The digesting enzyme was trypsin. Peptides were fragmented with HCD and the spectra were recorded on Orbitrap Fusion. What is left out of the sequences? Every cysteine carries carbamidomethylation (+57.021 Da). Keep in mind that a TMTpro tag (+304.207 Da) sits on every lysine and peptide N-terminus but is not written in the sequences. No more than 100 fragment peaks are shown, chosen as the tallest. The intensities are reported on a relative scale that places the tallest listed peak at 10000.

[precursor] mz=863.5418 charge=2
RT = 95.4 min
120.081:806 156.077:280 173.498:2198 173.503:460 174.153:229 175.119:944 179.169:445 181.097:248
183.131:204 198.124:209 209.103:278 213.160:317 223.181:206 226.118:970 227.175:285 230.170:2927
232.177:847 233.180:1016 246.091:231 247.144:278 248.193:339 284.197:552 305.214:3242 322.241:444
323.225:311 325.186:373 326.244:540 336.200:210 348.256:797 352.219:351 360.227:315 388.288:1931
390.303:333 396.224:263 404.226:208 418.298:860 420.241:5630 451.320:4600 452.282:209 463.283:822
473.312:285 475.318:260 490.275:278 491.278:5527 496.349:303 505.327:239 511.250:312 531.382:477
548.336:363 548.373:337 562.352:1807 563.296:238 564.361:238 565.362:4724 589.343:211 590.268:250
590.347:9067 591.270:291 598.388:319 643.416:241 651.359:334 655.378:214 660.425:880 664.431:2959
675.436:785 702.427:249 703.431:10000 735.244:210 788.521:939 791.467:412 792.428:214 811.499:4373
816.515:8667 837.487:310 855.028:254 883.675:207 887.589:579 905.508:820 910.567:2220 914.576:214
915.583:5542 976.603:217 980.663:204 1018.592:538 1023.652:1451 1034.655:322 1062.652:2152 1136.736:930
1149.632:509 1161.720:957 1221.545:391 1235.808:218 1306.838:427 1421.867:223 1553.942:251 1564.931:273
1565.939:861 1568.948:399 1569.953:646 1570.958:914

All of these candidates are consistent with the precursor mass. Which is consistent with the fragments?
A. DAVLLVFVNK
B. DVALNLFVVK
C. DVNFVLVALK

(A)
Matching b and y ions: 17 for A, 7 for B and 3 for C.

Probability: 0.99
Annotation:
mz,ion
703.431,b4
590.347,b3
816.515,b5
420.241,b1
915.583,b6
491.278,b2
565.362,y2
451.320,y1
811.499,y4
305.214,tag ion
664.431,y3
910.567,y5
1062.652,b7
562.352,a3
1023.652,y6
1161.720,b8
788.521,a5
1136.736,y7
463.283,a2
120.081,immonium F
675.436,a4
887.589,a6
284.197,int AVL
326.244,int VLL
1306.838,y9
548.336,y2-NH3
1034.655,a7
213.160,int VL
360.227,int LVF
473.312,int LLVF
227.175,int LL
247.144,int VF
855.028,p-NH3²⁺
1235.808,y8